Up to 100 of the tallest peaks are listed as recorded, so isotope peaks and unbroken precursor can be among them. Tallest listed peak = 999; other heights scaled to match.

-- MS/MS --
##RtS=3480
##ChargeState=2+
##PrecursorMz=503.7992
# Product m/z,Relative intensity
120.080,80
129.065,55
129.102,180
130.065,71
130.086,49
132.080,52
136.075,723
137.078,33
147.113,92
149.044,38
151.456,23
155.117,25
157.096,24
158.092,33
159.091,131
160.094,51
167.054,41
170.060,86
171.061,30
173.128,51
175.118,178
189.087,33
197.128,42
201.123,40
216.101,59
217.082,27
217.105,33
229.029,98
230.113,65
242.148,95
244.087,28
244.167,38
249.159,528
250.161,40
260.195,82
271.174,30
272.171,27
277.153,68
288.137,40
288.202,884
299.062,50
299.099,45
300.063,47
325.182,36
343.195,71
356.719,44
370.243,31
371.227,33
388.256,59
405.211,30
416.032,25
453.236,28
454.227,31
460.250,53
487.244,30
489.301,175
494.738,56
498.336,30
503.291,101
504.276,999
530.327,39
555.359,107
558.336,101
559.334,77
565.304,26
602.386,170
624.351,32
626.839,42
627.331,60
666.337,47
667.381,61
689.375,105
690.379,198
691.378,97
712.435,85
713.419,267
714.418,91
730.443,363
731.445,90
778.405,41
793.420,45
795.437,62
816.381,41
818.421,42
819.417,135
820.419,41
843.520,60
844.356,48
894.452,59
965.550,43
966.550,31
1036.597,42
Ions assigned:
y1+	147.113
y2+	260.195
y3+	388.256
y4+	489.301
y5+	602.386
y6+	730.443
y7+	843.520
b2+	277.153
b3+	405.211
y1-H2O+	129.102
y1-NH3+	130.086
y3-H2O+	370.243
y3-NH3+	371.227
y6-H2O+	712.435
y6-NH3+	713.419
y6-H2O++	356.719
a2+	249.159
QLT internal	343.195
immonium Y	136.075
immonium Y isotope	137.078
a2+ isotope	250.161
y6-NH3+ isotope	714.418
y6+ isotope	731.445
Possible peptides: {"YIQLTQLK": "99%"}
Elemental formula: C47H79N11O13
Error: -2.0 ppm
Share of listed intensity explained: 37%
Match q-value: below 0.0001
Protein: Tetratricopeptide repeat protein 9B (TTC9B, Q8N6N2)
Location: 210-217
Protein's organism: Homo sapiens
Observed mass: 1005.584 Da
Stretches of unproven order: none

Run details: Source organism: Homo sapiens. The sample: material: frontal cortex; clinical group: Alzheimer's disease. The peptides result from digestion with trypsin. Instrument: Orbitrap Eclipse; fragmentation: HCD.